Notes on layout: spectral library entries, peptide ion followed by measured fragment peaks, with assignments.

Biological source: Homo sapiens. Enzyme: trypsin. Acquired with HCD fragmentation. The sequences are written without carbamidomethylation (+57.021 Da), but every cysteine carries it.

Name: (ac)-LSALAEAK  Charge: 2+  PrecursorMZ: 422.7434
m/z 110.097 relInt 27
m/z 110.122 relInt 46
m/z 120.081 relInt 166
m/z 128.107 relInt 999 assignment a1+
m/z 129.066 relInt 29
m/z 129.103 relInt 448 assignment y1-H2O+
m/z 130.087 relInt 62 assignment y1-NH3+
m/z 131.082 relInt 49
m/z 135.449 relInt 24
m/z 136.076 relInt 413
m/z 143.118 relInt 187
m/z 147.113 relInt 163 assignment y1+
m/z 148.276 relInt 25
m/z 155.118 relInt 41
m/z 158.093 relInt 42
m/z 169.134 relInt 157
m/z 171.113 relInt 165
m/z 173.093 relInt 48 assignment internal-AE-CO
m/z 173.129 relInt 232
m/z 175.119 relInt 99
m/z 183.113 relInt 101
m/z 185.129 relInt 160 assignment internal-AL
m/z 187.144 relInt 48
m/z 188.654 relInt 32
m/z 197.129 relInt 200
m/z 200.139 relInt 62 assignment y2-H2O+
m/z 201.087 relInt 72 assignment internal-AE
m/z 201.123 relInt 36 assignment y2-NH3+
m/z 207.113 relInt 88
m/z 209.129 relInt 44
m/z 211.144 relInt 53
m/z 215.139 relInt 257 assignment a2+
m/z 218.151 relInt 543 assignment y2+
m/z 225.124 relInt 274 assignment b2-H2O+
m/z 235.108 relInt 35
m/z 243.134 relInt 59 assignment b2+
m/z 249.124 relInt 83
m/z 254.149 relInt 68 assignment internal-SAL-H2O
m/z 255.147 relInt 96
m/z 268.202 relInt 34
m/z 272.125 relInt 46 assignment internal-AEA
m/z 272.162 relInt 52 assignment internal-SAL
m/z 283.145 relInt 58
m/z 288.202 relInt 73
m/z 296.161 relInt 79 assignment b3-H2O+
m/z 314.171 relInt 44 assignment b3+
m/z 329.183 relInt 175 assignment y3-H2O+
m/z 347.193 relInt 49 assignment y3+
m/z 372.663 relInt 43
m/z 418.232 relInt 284 assignment y4+
m/z 430.242 relInt 67
m/z 472.291 relInt 409
m/z 523.291 relInt 45
m/z 531.318 relInt 188 assignment y5+
m/z 571.355 relInt 78
m/z 584.415 relInt 60
m/z 602.353 relInt 450 assignment y6+
m/z 616.310 relInt 63
m/z 672.405 relInt 219
m/z 689.384 relInt 315 assignment y7+
m/z 690.397 relInt 79
m/z 743.440 relInt 61
m/z 829.221 relInt 46
m/z 831.902 relInt 47
Reliability: almost certain, 99%

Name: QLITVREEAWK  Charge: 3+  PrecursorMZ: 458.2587
m/z 101.072 relInt 110 assignment a1+
m/z 102.056 relInt 77 assignment immonium E
m/z 110.072 relInt 124
m/z 120.081 relInt 589
m/z 129.066 relInt 73
m/z 129.103 relInt 808 assignment y1-H2O+
m/z 130.066 relInt 123
m/z 130.087 relInt 493 assignment y1-NH3+
m/z 136.076 relInt 214
m/z 143.118 relInt 150
m/z 147.113 relInt 679 assignment y1+
m/z 159.092 relInt 818 assignment immonium W
m/z 159.111 relInt 102
m/z 169.134 relInt 74
m/z 171.113 relInt 75
m/z 171.149 relInt 71
m/z 173.129 relInt 100 assignment internal-TV-CO
m/z 175.119 relInt 113
m/z 187.108 relInt 75
m/z 187.144 relInt 91 assignment internal-IT-CO
m/z 196.145 relInt 317
m/z 197.129 relInt 449 assignment internal-IT-H2O
m/z 199.182 relInt 64
m/z 201.124 relInt 111 assignment internal-TV
m/z 214.155 relInt 208 assignment a2+
m/z 215.139 relInt 66 assignment internal-IT
m/z 219.149 relInt 113
m/z 224.140 relInt 180 assignment b2-H2O+
m/z 225.123 relInt 60 assignment b2-NH3+
m/z 242.150 relInt 60 assignment b2+
m/z 249.160 relInt 181
m/z 277.154 relInt 138
m/z 301.188 relInt 78
m/z 320.124 relInt 66
m/z 333.192 relInt 130 assignment y2+
m/z 374.206 relInt 64
m/z 401.730 relInt 116
m/z 404.229 relInt 59 assignment y3+
m/z 409.711 relInt 86 assignment y6++
m/z 422.731 relInt 156
m/z 441.270 relInt 135
m/z 451.893 relInt 112
m/z 452.256 relInt 983 assignment precursor-H2O+++
m/z 476.269 relInt 148 assignment b8-H2O++
m/z 509.770 relInt 999 assignment y8++
m/z 511.786 relInt 202 assignment b9-H2O++
m/z 514.809 relInt 130
m/z 527.294 relInt 233
m/z 555.343 relInt 70
m/z 566.312 relInt 508 assignment y9++
m/z 590.830 relInt 61
m/z 615.312 relInt 67
m/z 622.860 relInt 97 assignment y10++
m/z 640.380 relInt 111
m/z 650.352 relInt 101
m/z 678.370 relInt 90
m/z 686.352 relInt 161
m/z 747.403 relInt 111
m/z 799.433 relInt 128
m/z 844.451 relInt 215
m/z 872.429 relInt 124
m/z 957.519 relInt 61
m/z 985.513 relInt 92
m/z 1022.563 relInt 102 assignment b9-H2O+
Reliability: almost certain, 99%

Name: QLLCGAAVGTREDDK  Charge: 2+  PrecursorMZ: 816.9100
m/z 129.066 relInt 48 assignment internal-GA
m/z 129.103 relInt 208 assignment y1-H2O+
m/z 130.086 relInt 95 assignment y1-NH3+
m/z 133.043 relInt 331 assignment immonium C(cam)
m/z 147.113 relInt 255 assignment y1+
m/z 196.145 relInt 201
m/z 197.129 relInt 359
m/z 214.155 relInt 999 assignment a2+
m/z 224.140 relInt 255 assignment b2-H2O+
m/z 225.123 relInt 107 assignment b2-NH3+
m/z 232.140 relInt 106
m/z 242.150 relInt 801 assignment b2+
m/z 262.140 relInt 682 assignment y2+
m/z 289.097 relInt 182 assignment internal-CGA
m/z 330.166 relInt 130
m/z 337.223 relInt 183 assignment b3-H2O+
m/z 338.206 relInt 261 assignment b3-NH3+
m/z 355.234 relInt 647 assignment b3+
m/z 360.132 relInt 138 assignment internal-CGAA
m/z 377.165 relInt 53 assignment y3+
m/z 388.255 relInt 55
m/z 402.182 relInt 107 assignment y7-NH3++
m/z 430.194 relInt 89
m/z 443.249 relInt 48
m/z 459.202 relInt 55
m/z 464.251 relInt 188
m/z 487.326 relInt 53
m/z 497.250 relInt 55 assignment b4-H2O+
m/z 515.265 relInt 53 assignment b4+
m/z 555.259 relInt 195 assignment b5-NH3+
m/z 558.259 relInt 144
m/z 572.283 relInt 49 assignment b5+
m/z 588.311 relInt 232
m/z 626.297 relInt 311 assignment b6-NH3+
m/z 639.789 relInt 89 assignment y12++
m/z 674.277 relInt 55
m/z 692.287 relInt 73
m/z 696.337 relInt 171 assignment y13++
m/z 714.355 relInt 92 assignment b7+
m/z 763.356 relInt 100 assignment y6+
m/z 800.413 relInt 81
m/z 802.366 relInt 95 assignment y7-H2O+
m/z 807.900 relInt 272 assignment precursor-H2O++
m/z 808.394 relInt 769 assignment precursor-NH3++
m/z 820.382 relInt 894 assignment y7+
m/z 857.406 relInt 48
m/z 862.394 relInt 92
m/z 919.449 relInt 499 assignment y8+
m/z 972.448 relInt 136
m/z 990.482 relInt 674 assignment y9+
m/z 1033.497 relInt 144
m/z 1061.525 relInt 212 assignment y10+
m/z 1100.524 relInt 48 assignment y11-H2O+
m/z 1118.547 relInt 803 assignment y11+
m/z 1132.476 relInt 74
m/z 1150.483 relInt 99
m/z 1245.559 relInt 54
m/z 1261.564 relInt 113 assignment y12-NH3+
m/z 1278.580 relInt 990 assignment y12+
m/z 1354.653 relInt 192 assignment b13-NH3+
m/z 1371.674 relInt 272 assignment b13+
m/z 1391.661 relInt 614 assignment y13+
m/z 1486.686 relInt 49 assignment b14+
m/z 1487.697 relInt 53 assignment y14-NH3+
Reliability: almost certain, 99%

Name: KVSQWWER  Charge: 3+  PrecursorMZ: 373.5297
m/z 116.071 relInt 20
m/z 129.102 relInt 205
m/z 130.065 relInt 185
m/z 132.081 relInt 110
m/z 158.093 relInt 23 assignment y1-NH3+
m/z 159.092 relInt 806 assignment immonium W
m/z 169.076 relInt 27
m/z 170.060 relInt 98
m/z 175.119 relInt 318 assignment y1+
m/z 183.149 relInt 51
m/z 187.087 relInt 120
m/z 195.113 relInt 19
m/z 210.160 relInt 24 assignment b2-H2O+
m/z 211.145 relInt 24 assignment b2-NH3+
m/z 216.098 relInt 90 assignment internal-SQ
m/z 228.171 relInt 61 assignment b2+
m/z 237.111 relInt 75 assignment y3-NH3++
m/z 246.124 relInt 22
m/z 269.123 relInt 23
m/z 270.124 relInt 33
m/z 271.123 relInt 81
m/z 282.145 relInt 49
m/z 283.123 relInt 27
m/z 284.150 relInt 75
m/z 285.010 relInt 32
m/z 286.151 relInt 78 assignment y2-H2O+
m/z 287.007 relInt 91
m/z 287.131 relInt 39
m/z 292.663 relInt 122
m/z 298.119 relInt 19
m/z 299.172 relInt 40
m/z 301.176 relInt 56
m/z 304.162 relInt 580 assignment y2+
m/z 306.662 relInt 19 assignment b5-NH3++
m/z 314.218 relInt 24
m/z 315.203 relInt 31 assignment b3+
m/z 330.149 relInt 23 assignment y4-NH3++
m/z 332.230 relInt 72
m/z 339.203 relInt 25
m/z 355.070 relInt 80
m/z 357.068 relInt 228
m/z 357.155 relInt 51
m/z 362.219 relInt 25
m/z 381.213 relInt 33
m/z 385.150 relInt 60
m/z 385.704 relInt 26
m/z 390.213 relInt 29
m/z 394.219 relInt 22
m/z 398.240 relInt 22
m/z 402.177 relInt 37 assignment internal-SQW
m/z 408.224 relInt 38
m/z 409.209 relInt 20
m/z 426.235 relInt 149 assignment b4-NH3+
m/z 443.261 relInt 85 assignment b4+
m/z 455.203 relInt 40
m/z 456.194 relInt 27
m/z 473.208 relInt 27
m/z 490.241 relInt 999 assignment y3+
m/z 501.341 relInt 19
m/z 518.310 relInt 25
m/z 530.236 relInt 35
m/z 612.315 relInt 39 assignment b5-NH3+
m/z 629.340 relInt 45 assignment b5+
m/z 676.320 relInt 123 assignment y4+
Reliability: almost certain, 99%